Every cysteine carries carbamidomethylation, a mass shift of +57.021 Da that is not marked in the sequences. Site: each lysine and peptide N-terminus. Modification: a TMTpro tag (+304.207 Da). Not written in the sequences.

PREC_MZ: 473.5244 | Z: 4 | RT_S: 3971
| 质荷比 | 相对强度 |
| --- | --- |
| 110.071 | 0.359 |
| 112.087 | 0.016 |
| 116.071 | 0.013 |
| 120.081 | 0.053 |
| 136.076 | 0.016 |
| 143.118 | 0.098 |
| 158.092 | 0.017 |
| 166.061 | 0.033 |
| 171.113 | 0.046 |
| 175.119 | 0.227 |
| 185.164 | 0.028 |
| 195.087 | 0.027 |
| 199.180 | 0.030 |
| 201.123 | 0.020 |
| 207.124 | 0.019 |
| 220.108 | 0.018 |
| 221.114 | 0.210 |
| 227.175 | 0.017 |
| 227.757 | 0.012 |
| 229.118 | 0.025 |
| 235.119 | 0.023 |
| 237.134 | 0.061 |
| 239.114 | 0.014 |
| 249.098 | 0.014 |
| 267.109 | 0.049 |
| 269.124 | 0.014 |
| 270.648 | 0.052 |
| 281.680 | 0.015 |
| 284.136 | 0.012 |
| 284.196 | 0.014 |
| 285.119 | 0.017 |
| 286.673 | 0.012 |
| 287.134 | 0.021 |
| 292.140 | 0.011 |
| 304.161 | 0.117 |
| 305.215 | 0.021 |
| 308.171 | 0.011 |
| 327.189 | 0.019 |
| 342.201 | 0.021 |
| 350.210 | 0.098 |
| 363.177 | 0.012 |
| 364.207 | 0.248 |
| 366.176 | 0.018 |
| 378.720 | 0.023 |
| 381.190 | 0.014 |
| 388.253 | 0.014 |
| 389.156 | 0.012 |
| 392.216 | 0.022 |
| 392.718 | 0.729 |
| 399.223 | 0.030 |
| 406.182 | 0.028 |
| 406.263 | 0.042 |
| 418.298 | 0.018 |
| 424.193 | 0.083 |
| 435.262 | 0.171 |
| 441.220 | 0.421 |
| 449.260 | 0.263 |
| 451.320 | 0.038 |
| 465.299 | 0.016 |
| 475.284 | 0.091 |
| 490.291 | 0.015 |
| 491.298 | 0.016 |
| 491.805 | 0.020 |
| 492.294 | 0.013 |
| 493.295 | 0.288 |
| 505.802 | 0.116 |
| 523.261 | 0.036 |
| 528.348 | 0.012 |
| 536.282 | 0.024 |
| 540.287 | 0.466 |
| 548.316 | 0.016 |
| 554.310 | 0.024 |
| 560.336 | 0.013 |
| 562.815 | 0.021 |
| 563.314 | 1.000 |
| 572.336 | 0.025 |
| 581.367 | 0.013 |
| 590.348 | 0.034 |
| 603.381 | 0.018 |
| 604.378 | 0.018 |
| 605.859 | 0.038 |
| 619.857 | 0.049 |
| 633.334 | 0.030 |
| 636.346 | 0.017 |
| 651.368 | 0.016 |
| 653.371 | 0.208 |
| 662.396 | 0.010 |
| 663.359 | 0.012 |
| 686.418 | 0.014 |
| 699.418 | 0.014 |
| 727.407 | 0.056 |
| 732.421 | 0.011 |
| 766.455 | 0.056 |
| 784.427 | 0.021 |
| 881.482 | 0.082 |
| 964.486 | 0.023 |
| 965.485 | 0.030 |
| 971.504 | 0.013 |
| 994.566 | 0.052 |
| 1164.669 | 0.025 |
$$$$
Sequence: TSPHGILDILVHER, 99%
Chemical formula: C78[13C]7H140N22[15N]2O24
Calculated mass: 1890.0648 Da
Explained intensity: 85%
Bonds covered: 13 of 13
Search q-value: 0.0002
Source protein: Protein ELYS (AHCTF1, Q8WYP5)
Protein positions: 440-453
Organism: Homo sapiens
Observed mass: 1890.068 Da
Stretches of unproven order: none
Fragment ions:
175.12	y1
304.16	y2
441.22	y3
221.11	y3++
540.29	y4
270.65	y4++
653.37	y5
327.19	y5++
766.46	y6
881.48	y7
994.57	y8
1164.67	y10
651.37	y11++
406.26	b1
493.30	b2
590.35	b3
727.41	b4
364.21	b4++
784.43	b5
392.72	b5++
449.26	b6++
505.80	b7++
563.31	b8++
619.86	b9++
158.09	y1-NH3
287.13	y2-NH3
424.19	y3-NH3
523.26	y4-NH3
636.35	y5-NH3
475.28	b2-H2O
572.34	b3-H2O
554.31	b8-H2O++
465.30	a2
143.12	internal GI-CO
171.11	internal GI
195.09	internal HG
199.18	internal IL-CO
201.12	internal LD-CO
207.12	internal PH-CO
227.18	internal IL
229.12	internal LD
235.12	internal PH
237.13	internal VH
239.11	internal HE-CO
249.10	internal HE-H2O
267.11	internal HE
284.20	internal GIL
292.14	internal PHG
308.17	internal HGI
342.20	internal ILD
366.18	internal VHE
399.22	internal GILD
633.33	internal PHGILD
110.07	immonium H
112.09	immonium R-NH3
305.22	tag ion

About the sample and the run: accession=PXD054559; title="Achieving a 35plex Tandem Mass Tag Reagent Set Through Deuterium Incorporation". organism=Homo sapiens. Recorded for this sample: material: cells. Proteolysis: trypsin. Ion dissociation was performed by HCD.